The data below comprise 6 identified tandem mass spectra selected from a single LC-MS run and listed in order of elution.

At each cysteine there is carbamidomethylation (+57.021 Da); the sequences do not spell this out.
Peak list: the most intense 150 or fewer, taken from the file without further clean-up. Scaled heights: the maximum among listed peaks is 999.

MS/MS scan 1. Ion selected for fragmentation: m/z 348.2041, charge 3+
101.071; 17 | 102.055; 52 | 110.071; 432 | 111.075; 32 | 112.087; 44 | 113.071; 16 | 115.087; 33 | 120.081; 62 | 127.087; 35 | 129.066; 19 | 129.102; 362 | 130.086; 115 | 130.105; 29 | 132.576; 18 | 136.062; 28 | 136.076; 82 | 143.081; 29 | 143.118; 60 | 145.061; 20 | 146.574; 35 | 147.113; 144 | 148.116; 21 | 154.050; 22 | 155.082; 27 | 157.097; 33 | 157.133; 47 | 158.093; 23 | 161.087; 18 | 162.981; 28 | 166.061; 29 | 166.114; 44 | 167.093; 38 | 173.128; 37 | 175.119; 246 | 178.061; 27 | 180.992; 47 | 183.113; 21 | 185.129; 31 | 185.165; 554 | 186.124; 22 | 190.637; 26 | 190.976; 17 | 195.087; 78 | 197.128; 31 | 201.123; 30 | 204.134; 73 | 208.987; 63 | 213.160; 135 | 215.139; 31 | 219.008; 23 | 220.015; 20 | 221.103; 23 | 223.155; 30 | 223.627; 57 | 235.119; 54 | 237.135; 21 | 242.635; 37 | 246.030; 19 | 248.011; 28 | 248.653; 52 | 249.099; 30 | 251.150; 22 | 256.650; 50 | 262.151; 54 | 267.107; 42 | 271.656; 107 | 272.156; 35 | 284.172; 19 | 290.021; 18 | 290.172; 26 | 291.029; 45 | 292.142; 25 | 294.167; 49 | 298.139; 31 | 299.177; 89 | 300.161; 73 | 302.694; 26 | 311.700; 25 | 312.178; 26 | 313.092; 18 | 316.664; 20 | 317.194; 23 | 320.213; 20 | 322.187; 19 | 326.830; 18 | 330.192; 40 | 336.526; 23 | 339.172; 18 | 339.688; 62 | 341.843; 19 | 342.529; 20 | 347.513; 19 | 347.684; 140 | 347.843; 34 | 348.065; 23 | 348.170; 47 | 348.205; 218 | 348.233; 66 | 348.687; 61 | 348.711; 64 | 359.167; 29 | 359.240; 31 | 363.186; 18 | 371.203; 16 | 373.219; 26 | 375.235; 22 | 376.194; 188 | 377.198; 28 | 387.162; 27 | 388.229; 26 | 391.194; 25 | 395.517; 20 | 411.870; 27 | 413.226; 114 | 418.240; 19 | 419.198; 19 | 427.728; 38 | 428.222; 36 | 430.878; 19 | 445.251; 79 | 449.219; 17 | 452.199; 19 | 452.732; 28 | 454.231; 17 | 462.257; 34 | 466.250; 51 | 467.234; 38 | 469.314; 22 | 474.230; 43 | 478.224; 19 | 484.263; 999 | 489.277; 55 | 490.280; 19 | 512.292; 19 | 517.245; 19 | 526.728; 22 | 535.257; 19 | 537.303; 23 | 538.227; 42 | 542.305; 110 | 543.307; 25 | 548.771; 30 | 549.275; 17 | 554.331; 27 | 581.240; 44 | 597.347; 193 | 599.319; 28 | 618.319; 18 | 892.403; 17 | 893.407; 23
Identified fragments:
y(1)	175.119
y(2)	262.151
y(3)	376.194
y(4)	489.277
y(5)	618.319
b(2)^2	129.102
b(5)	554.331
y(1)-NH3	158.093
y(3)-NH3	359.167
b(5)-NH3	537.303
prec-NH3^3	342.529
prec^3	348.205
immonium E	102.055
immonium R-NH3	112.087
y(3) isotope	377.198
y(4) isotope	490.280
Putative IDs: {"KKPAEINSR": "very likely, 90%"}
Chemical formula: C44H79N15O14; Share of listed intensity explained: 17%; Order not fixed by the main ion series: P3-A4

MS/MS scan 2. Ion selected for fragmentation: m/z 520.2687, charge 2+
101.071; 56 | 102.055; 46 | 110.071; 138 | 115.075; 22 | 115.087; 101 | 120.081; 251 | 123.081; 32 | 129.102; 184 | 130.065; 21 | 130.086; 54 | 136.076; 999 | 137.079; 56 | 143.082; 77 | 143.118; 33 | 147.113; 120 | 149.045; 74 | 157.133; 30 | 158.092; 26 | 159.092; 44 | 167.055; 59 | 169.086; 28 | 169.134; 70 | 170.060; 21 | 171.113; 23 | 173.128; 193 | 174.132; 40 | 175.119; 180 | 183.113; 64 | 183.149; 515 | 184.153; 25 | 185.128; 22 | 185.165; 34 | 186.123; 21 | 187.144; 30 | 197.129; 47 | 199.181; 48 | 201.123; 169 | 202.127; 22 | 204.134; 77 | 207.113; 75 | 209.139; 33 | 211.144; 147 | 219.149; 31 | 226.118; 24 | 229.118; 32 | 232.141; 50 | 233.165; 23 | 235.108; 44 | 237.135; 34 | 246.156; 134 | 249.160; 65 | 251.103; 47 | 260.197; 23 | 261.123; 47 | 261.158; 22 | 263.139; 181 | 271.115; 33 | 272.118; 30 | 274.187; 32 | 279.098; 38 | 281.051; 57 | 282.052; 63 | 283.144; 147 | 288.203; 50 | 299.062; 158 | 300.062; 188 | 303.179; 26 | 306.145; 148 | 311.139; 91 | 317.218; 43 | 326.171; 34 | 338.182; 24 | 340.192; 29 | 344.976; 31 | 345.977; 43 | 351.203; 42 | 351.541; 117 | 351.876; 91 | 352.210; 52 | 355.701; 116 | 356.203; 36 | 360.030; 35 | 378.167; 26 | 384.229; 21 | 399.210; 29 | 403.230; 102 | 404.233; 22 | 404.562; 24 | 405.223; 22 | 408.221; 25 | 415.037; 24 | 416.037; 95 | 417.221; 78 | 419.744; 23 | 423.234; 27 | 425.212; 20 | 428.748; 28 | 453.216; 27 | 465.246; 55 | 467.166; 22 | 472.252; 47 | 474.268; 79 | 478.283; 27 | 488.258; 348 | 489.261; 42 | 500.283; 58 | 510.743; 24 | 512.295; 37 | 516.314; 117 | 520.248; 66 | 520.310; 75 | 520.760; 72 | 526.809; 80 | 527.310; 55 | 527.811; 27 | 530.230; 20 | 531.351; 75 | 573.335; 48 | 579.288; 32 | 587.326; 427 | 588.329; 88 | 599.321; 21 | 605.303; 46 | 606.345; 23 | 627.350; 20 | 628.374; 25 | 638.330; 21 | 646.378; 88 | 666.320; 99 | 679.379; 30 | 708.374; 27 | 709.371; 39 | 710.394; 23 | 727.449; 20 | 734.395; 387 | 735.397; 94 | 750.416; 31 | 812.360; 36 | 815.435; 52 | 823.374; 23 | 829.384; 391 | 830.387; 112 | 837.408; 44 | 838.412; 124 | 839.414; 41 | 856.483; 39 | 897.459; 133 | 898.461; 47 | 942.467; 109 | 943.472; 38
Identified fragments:
y(1)	175.119
y(2)	246.156
y(3)	303.179
y(4)	417.221
y(5)	488.258
y(6)	587.326
y(7)	734.395
y(8)	897.459
b(2)	143.082
b(3)	306.145
b(4)	453.216
y(1)-NH3	158.092
y(4)-H2O	399.210
b(6)-H2O	605.303
a(2)	115.087
immonium F	120.081
immonium Y	136.076
immonium Y isotope	137.079
y(5) isotope	489.261
y(6) isotope	588.329
y(7) isotope	735.397
y(8) isotope	898.461
Putative IDs: {"AAYFVANGAR": "near certain, 99%"}
Chemical formula: C47H70N14O13; Share of listed intensity explained: 33%; Order not fixed by the main ion series: none

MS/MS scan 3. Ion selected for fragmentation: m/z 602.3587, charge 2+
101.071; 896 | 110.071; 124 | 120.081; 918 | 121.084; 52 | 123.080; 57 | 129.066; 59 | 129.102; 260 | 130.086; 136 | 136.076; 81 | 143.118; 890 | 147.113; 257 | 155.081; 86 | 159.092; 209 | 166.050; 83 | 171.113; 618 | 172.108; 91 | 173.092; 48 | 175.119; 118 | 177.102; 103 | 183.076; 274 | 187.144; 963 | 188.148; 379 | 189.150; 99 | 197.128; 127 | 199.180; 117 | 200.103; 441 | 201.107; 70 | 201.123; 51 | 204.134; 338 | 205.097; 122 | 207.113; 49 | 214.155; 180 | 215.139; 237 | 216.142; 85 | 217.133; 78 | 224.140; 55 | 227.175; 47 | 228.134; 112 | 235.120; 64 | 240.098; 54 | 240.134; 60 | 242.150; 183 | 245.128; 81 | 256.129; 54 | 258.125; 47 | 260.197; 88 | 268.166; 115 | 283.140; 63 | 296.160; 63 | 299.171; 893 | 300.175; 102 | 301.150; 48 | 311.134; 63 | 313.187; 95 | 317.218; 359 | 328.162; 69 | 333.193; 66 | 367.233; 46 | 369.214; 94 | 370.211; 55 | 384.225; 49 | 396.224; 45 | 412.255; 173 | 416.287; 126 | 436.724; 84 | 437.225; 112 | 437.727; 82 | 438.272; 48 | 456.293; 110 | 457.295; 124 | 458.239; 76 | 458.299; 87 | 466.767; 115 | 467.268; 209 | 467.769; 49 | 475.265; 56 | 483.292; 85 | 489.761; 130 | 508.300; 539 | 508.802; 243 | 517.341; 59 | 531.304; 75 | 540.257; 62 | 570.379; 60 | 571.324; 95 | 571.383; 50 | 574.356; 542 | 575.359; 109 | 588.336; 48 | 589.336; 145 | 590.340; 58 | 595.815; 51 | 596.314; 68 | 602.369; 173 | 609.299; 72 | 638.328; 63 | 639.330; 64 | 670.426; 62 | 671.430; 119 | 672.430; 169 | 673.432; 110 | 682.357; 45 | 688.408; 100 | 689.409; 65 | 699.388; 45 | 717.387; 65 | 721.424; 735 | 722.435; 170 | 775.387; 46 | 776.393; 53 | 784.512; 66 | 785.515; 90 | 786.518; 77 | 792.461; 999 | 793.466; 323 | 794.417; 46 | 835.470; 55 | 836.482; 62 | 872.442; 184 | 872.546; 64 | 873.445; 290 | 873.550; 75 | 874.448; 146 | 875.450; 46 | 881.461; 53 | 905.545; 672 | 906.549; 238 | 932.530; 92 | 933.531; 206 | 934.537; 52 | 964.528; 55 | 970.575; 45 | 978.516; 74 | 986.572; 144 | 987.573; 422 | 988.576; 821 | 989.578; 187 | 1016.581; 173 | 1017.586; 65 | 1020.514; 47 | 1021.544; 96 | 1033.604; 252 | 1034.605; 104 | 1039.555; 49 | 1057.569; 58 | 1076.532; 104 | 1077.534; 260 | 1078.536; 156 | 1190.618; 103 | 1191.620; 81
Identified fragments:
y(1)	147.113
y(2)	204.134
y(3)	317.218
y(4)	416.287
y(6)	574.356
y(7)	721.424
y(8)	792.461
y(9)	905.545
y(10)	1033.604
b(2)	171.113
b(3)	299.171
b(4)	412.255
b(5)	483.292
y(1)-H2O	129.102
y(1)-NH3	130.086
y(10)-NH3	1016.581
y(10)-H2O^2	508.300
a(2)	143.118
internal FG-CO	177.102
internal TV	201.123
internal FG	205.097
internal QL-CO	214.155
internal VQ	228.134
internal QL	242.150
internal QLA	313.187
immonium Q	101.071
immonium F	120.081
immonium F isotope	121.084
b(3) isotope	300.175
y(10)-H2O^2 isotope	508.802
y(6) isotope	575.359
y(8) isotope	793.466
y(9) isotope	906.549
y(10)-NH3 isotope	1017.586
y(10) isotope	1034.605
Putative IDs: {"AVQLAFGTVLGK": "near certain, 99%"}
Chemical formula: C56H94N14O15; Share of listed intensity explained: 48%; Order not fixed by the main ion series: A1-V2, G7-T8
Likely interfering peptide: AQQATLLGFPHYAAWK, 3+, precursor 601.32. Ions: b(2) 200.103, b(3) 328.162, y(2) 333.193, y(4) 475.265, y(5) 638.328, y(6) 775.387, y(7) 872.442, y(9) 1076.532

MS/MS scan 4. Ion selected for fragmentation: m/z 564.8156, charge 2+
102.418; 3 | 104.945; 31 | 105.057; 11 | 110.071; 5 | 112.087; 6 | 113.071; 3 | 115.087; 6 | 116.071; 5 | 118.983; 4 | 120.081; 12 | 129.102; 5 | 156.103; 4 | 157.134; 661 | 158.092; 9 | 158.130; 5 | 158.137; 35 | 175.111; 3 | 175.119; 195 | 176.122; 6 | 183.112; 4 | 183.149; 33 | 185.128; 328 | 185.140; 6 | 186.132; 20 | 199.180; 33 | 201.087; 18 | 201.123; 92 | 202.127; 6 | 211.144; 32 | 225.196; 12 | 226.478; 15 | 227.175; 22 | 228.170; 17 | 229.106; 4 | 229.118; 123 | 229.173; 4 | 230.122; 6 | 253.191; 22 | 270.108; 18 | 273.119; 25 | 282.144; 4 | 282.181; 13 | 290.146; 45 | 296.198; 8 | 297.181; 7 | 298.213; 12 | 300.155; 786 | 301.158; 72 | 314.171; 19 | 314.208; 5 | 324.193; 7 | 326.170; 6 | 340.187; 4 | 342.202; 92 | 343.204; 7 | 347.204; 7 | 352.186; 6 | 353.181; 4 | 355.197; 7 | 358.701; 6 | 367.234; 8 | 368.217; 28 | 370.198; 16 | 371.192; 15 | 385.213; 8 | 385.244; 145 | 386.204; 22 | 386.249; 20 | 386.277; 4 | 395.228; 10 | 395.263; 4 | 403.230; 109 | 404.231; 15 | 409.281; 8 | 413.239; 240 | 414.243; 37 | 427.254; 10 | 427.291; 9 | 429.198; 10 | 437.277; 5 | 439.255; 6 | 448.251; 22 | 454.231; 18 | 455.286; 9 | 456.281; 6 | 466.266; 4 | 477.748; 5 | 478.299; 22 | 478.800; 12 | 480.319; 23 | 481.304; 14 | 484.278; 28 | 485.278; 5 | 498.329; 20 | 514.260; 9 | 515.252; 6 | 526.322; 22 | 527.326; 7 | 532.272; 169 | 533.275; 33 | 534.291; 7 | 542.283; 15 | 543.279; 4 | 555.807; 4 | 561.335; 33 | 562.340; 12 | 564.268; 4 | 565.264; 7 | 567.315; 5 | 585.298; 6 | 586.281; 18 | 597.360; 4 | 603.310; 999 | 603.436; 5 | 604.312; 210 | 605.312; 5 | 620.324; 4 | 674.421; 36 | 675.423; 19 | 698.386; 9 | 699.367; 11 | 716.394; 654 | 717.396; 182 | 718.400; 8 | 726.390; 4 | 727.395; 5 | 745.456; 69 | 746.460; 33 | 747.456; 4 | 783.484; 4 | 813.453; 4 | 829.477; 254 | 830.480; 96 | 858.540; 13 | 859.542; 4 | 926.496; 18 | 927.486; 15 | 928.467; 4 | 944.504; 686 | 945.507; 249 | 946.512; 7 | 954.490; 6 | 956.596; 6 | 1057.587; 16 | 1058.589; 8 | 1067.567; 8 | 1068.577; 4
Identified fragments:
y(1)	175.119
y(2)	290.146
y(3)	403.230
y(4)	532.272
y(5)	603.310
y(6)	716.394
y(6)^2	358.701
y(7)	829.477
y(8)	944.504
y(9)	1057.587
b(2)	185.128
b(3)	300.155
b(4)	413.239
b(5)	526.322
b(6)	597.360
y(1)-NH3	158.092
y(2)-NH3	273.119
y(3)-NH3	386.204
y(4)-H2O	514.260
y(5)-H2O	585.298
y(5)-NH3	586.281
y(6)-H2O	698.386
y(6)-NH3	699.367
y(8)-H2O	926.496
y(8)-NH3	927.486
b(3)-H2O	282.144
b(4)-H2O	395.228
a(2)	157.134
a(4)	385.244
a(5)	498.329
prec-H2O^2	555.807
internal LI-CO	199.180
internal AE	201.087
internal LD-CO	201.123
internal LI	227.175
internal LD	229.118
internal LIA	298.213
internal IAE	314.171
internal LDL	342.202
internal LIAE	427.254
internal AEID	429.198
internal LDLI	455.286
immonium R-NH3	112.087
a(2) isotope	158.137
y(1) isotope	176.122
b(2) isotope	186.132
internal LD-CO isotope	202.127
internal LD isotope	230.122
b(3) isotope	301.158
internal LDL isotope	343.204
a(4) isotope	386.249
y(3) isotope	404.231
b(4) isotope	414.243
b(5) isotope	527.326
y(4) isotope	533.275
y(5) isotope	604.312
y(5) 2nd isotope	605.312
y(6) isotope	717.396
y(6) 2nd isotope	718.400
y(7) isotope	830.480
y(8) isotope	945.507
y(8) 2nd isotope	946.512
y(9) isotope	1058.589
Putative IDs: {"ALDLIAEIDR": "near certain, 99%"}
Chemical formula: C49H85N13O17; Share of listed intensity explained: 88%; Order not fixed by the main ion series: none

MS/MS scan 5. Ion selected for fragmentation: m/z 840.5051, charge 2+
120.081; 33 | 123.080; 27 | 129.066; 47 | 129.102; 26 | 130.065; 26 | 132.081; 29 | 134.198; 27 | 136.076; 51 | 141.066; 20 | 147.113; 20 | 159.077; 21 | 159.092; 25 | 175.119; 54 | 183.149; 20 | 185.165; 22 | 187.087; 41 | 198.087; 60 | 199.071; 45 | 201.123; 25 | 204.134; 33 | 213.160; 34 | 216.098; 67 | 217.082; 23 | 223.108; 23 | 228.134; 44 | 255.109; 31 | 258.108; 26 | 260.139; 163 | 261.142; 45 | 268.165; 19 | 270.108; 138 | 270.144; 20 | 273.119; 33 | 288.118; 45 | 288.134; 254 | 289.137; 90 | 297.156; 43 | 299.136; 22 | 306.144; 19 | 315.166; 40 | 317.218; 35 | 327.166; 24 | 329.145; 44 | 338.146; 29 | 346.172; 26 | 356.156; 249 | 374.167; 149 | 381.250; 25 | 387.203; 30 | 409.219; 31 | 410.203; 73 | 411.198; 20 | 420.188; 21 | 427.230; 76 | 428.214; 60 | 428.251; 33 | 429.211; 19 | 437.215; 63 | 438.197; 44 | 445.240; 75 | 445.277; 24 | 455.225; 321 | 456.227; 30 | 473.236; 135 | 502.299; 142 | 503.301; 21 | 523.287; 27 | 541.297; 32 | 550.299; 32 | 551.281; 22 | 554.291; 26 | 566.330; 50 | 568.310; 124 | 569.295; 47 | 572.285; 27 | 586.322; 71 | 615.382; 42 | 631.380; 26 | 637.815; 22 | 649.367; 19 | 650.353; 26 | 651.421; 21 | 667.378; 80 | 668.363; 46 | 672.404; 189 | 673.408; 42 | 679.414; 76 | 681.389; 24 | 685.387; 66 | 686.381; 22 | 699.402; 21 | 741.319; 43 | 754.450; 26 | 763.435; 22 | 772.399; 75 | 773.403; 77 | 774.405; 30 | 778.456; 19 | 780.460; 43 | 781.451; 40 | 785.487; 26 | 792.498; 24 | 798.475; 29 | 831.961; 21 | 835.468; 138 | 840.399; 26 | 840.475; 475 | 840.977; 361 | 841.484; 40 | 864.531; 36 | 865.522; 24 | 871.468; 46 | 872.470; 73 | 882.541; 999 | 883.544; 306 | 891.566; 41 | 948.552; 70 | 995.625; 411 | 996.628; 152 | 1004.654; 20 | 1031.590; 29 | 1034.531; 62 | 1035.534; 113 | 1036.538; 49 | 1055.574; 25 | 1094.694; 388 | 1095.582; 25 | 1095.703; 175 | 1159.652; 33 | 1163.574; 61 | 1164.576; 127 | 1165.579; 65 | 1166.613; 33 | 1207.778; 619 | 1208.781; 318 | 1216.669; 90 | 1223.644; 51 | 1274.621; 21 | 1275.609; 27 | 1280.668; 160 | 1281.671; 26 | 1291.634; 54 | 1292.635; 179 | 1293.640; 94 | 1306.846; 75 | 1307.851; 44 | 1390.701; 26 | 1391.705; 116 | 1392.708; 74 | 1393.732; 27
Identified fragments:
y(1)	147.113
y(2)	204.134
y(3)	317.218
y(4)	445.277
y(5)	502.299
y(6)	615.382
y(7)	672.404
y(8)	785.487
y(9)	882.541
y(10)	995.625
y(11)	1094.694
y(12)	1207.778
y(13)	1306.846
b(2)	159.077
b(3)	273.119
b(4)	374.167
b(5)	473.236
b(6)	586.322
b(7)	685.387
b(8)	798.475
y(1)-H2O	129.102
y(4)-NH3	428.251
y(9)-NH3	865.522
b(2)-H2O	141.066
b(3)-H2O	255.109
b(4)-H2O	356.156
b(5)-H2O	455.225
b(6)-H2O	568.310
b(6)-NH3	569.295
b(7)-H2O	667.378
b(7)-NH3	668.363
b(8)-H2O	780.460
b(8)-NH3	781.451
a(4)	346.172
a(5)	445.240
internal VI-CO	185.165
internal TN-H2O	198.087
internal TV	201.123
internal VI	213.160
internal TN	216.098
internal GIG	228.134
internal PIG	268.165
internal NTV-H2O	297.156
internal NTV	315.166
internal LPIG	381.250
internal PIGIGQ	566.330
b(5)-H2O isotope	456.227
y(5) isotope	503.301
y(7) isotope	673.408
y(9) isotope	883.544
y(10) isotope	996.628
y(11) isotope	1095.703
y(12) isotope	1208.781
y(13) isotope	1307.851
Putative IDs: {"GTNTVIVLPIGIGQLGK": "near certain, 99%"}
Chemical formula: C76H134N20O22; Share of listed intensity explained: 53%; Order not fixed by the main ion series: G1-T2

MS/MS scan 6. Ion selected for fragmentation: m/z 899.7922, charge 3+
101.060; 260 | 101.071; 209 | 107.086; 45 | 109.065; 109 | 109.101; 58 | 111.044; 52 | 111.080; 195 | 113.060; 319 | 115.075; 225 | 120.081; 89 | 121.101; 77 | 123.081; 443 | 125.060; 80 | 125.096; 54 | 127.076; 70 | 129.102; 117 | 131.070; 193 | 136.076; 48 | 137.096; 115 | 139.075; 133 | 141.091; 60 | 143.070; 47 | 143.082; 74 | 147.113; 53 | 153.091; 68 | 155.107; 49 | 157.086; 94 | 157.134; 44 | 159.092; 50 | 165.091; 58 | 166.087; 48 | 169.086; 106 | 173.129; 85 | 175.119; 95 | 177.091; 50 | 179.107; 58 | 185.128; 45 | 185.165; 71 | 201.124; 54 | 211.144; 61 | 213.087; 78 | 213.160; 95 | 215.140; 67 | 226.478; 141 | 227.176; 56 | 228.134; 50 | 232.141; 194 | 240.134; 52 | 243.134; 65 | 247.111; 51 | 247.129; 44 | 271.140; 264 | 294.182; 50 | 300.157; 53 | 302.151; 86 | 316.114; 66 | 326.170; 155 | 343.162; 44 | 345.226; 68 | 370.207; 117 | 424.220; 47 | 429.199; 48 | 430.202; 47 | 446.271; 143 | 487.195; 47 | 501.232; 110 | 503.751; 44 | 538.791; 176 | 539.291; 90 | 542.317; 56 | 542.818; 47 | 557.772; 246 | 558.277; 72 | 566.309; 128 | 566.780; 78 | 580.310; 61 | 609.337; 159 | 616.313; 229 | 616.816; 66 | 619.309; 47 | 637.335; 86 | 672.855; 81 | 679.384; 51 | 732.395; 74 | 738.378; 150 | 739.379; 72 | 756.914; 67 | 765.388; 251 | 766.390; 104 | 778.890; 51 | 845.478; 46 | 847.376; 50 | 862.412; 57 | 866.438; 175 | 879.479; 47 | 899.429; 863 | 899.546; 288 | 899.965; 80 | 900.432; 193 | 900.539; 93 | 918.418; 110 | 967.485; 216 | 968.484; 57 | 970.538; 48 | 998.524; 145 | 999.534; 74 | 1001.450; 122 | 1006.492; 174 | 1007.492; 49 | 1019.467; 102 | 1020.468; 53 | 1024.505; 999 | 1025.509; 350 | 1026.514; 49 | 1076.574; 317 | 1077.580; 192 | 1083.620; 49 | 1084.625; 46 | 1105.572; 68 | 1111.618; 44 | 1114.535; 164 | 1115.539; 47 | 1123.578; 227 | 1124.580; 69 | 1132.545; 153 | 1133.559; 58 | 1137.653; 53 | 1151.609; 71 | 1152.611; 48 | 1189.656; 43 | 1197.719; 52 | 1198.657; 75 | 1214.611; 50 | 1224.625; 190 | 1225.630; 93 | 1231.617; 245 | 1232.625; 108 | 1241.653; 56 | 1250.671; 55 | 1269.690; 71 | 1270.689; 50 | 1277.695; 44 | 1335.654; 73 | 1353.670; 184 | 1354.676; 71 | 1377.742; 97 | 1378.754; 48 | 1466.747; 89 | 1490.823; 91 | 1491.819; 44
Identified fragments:
y(1)	175.119
y(2)	232.141
y(3)	345.226
y(4)	446.271
y(5)	609.337
y(6)	738.378
y(7)	866.438
y(8)	967.485
y(9)	1024.505
y(10)	1123.578
y(11)	1224.625
y(12)	1353.670
y(13)	1466.747
b(2)	143.082
b(3)	271.140
b(4)	370.207
b(8)	847.376
b(9)	918.418
b(10)	1019.467
b(11)	1132.545
b(12)	1231.617
y(9)-H2O	1006.492
y(9)-H2O^2	503.751
y(10)-H2O	1105.572
y(12)-H2O	1335.654
b(10)-H2O	1001.450
b(11)-H2O	1114.535
immonium Q	101.071
immonium Y	136.076
y(6) isotope	739.379
y(8) isotope	968.484
y(9)-H2O isotope	1007.492
b(10) isotope	1020.468
y(9) isotope	1025.509
y(9) 2nd isotope	1026.514
b(11)-H2O isotope	1115.539
y(10) isotope	1124.580
y(11) isotope	1225.630
b(12) isotope	1232.625
y(12) isotope	1354.676
Putative IDs: {"AAQVGCM(+15.99)LATLVIETVGTQEYTLGR": "near certain, 99%"}
Chemical formula: C115H193N31O39S2; Share of listed intensity explained: 35%; Order not fixed by the main ion series: G5-L8

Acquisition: Peptides were generated by digestion with trypsin. Spectra were acquired by HCD fragmentation; the instrument was Orbitrap Exploris 480.